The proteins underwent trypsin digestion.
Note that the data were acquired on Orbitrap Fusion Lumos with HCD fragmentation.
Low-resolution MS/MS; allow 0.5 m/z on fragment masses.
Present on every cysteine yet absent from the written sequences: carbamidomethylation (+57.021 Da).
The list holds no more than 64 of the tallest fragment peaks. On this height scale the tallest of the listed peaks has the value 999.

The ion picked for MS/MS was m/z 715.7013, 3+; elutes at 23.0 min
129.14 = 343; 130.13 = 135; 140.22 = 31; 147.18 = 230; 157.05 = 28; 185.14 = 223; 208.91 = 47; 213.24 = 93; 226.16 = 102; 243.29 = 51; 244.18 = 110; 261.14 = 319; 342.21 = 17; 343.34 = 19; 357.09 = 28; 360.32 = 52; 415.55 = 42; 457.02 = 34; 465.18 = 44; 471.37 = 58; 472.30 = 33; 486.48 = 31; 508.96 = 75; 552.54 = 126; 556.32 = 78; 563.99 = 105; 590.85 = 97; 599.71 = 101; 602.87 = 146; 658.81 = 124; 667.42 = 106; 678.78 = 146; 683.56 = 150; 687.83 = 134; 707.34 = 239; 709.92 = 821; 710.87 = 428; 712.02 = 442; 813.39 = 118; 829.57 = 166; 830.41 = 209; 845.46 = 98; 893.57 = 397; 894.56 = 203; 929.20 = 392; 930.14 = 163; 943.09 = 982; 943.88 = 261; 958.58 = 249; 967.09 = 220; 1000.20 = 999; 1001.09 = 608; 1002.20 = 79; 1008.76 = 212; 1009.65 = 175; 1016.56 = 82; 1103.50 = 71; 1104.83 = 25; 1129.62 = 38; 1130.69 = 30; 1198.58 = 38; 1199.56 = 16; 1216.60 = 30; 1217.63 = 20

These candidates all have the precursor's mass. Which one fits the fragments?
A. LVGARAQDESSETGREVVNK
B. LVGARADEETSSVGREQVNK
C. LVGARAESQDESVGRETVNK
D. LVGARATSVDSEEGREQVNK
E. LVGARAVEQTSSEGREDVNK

(B)

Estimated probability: 99%
Annotated peaks:
129.14 y1-H2O
147.18 y1
185.14 a2
213.24 b2
244.18 y2-NH3
261.14 y2
342.21 y3-H2O
360.32 y3
465.18 y8++
508.96 y9++
552.54 y10++
556.32 b11-H2O++
599.71 b12-H2O++
602.87 y11++
667.42 y12++
683.56 b7
709.92 parent-H2O+++
813.39 y7-NH3
829.57 b16++
830.41 y7
893.57 b17++
929.20 y8
930.14 y8 isotope
943.09 b18++
967.09 y18++
1000.20 b19++
1016.56 y9
1103.50 y10
1129.62 b11
1130.69 b11 isotope
1198.58 b12-H2O
1216.60 b12
1217.63 b12 isotope